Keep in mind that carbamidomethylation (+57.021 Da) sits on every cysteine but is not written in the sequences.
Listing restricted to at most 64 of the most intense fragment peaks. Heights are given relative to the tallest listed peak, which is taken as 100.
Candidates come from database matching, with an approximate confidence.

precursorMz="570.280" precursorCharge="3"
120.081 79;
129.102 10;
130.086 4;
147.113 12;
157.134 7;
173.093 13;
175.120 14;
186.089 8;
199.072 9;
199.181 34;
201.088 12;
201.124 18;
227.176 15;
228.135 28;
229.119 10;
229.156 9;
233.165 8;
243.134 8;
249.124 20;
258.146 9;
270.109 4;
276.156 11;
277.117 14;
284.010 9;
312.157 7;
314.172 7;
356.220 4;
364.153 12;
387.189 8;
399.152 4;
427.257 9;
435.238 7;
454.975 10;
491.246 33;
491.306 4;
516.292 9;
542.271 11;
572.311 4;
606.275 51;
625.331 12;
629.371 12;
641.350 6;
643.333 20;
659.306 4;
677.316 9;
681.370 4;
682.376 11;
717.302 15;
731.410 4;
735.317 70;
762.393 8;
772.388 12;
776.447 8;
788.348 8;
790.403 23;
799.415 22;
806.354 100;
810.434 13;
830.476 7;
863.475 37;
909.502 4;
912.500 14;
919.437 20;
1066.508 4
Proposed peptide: LLEASEFLAEDSQEK
Confidence in the match: 90%
Next best: none found
Chemical formula: C74H117N17O29
Share of listed intensity explained: 65%
Bonds covered: 11 of 14
From protein: UDP-glucose:glycoprotein glucosyltransferase 1 (UGGT1, Q9NYU2)
Location: 61-75
Order not shown by the fragments: S5-E6, S12-Q13
Ion assignments:
120.081 79 "immonium F";
129.102 10 "y1-H2O";
130.086 4 "y1-NH3";
147.113 12 "y1";
157.134 7 "n/a";
173.093 13 "int(EA-CO)";
175.120 14 "n/a";
186.089 8 "n/a";
199.072 9 "n/a";
199.181 34 "a2";
201.088 12 "int(EA)";
201.124 18 "n/a";
227.176 15 "b2";
228.135 28 "n/a";
229.119 10 "n/a";
229.156 9 "n/a";
233.165 8 "n/a";
243.134 8 "int(LE)";
249.124 20 "int(EF-CO)";
258.146 9 "y2-H2O";
270.109 4 "n/a";
276.156 11 "y2";
277.117 14 "int(EF)";
284.010 9 "n/a";
312.157 7 "n/a";
314.172 7 "int(LEA)";
356.220 4 "b3";
364.153 12 "int(SEF)";
387.189 8 "y3-NH3";
399.152 4 "n/a";
427.257 9 "b4";
435.238 7 "n/a";
454.975 10 "n/a";
491.246 33 "y4";
491.306 4 "n/a";
516.292 9 "n/a";
542.271 11 "n/a";
572.311 4 "n/a";
606.275 51 "y5";
625.331 12 "n/a";
629.371 12 "n/a";
641.350 6 "n/a";
643.333 20 "b6";
659.306 4 "n/a";
677.316 9 "y12^2";
681.370 4 "n/a";
682.376 11 "n/a";
717.302 15 "y6-H2O";
731.410 4 "n/a";
735.317 70 "y6";
762.393 8 "n/a";
772.388 12 "b7-H2O";
776.447 8 "n/a";
788.348 8 "y7-H2O";
790.403 23 "b7";
799.415 22 "n/a";
806.354 100 "y7";
810.434 13 "n/a";
830.476 7 "n/a";
863.475 37 "n/a";
909.502 4 "n/a";
912.500 14 "n/a";
919.437 20 "y8";
1066.508 4 "y9"

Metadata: Organism(s): Homo sapiens. Ions fragmented via HCD.